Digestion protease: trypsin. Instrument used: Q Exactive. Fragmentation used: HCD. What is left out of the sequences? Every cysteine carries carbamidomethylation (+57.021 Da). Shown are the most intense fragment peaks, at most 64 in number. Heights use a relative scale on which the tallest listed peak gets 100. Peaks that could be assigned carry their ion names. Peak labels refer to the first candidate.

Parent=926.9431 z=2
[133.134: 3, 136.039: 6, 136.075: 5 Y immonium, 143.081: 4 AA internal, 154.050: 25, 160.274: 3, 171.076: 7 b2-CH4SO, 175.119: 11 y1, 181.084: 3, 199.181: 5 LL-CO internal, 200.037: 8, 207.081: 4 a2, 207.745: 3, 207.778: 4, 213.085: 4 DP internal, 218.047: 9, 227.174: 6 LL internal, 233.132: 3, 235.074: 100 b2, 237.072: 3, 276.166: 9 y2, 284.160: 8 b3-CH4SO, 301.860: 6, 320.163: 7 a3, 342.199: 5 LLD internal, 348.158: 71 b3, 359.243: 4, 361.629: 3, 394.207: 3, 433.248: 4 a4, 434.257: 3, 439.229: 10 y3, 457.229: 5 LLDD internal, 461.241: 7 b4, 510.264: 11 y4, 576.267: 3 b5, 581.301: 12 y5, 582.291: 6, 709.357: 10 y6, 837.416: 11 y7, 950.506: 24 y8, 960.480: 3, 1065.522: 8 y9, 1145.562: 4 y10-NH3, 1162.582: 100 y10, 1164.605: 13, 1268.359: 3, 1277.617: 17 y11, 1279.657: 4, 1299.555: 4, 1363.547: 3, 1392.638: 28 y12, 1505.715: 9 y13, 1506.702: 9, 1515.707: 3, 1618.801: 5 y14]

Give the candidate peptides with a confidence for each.
  SM(+15.99)LLDDPDLQQAAYTR	firm

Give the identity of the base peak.
m/z: 235.074 | Ion: b2 | Description: the first 2 residues (SM), charge 1+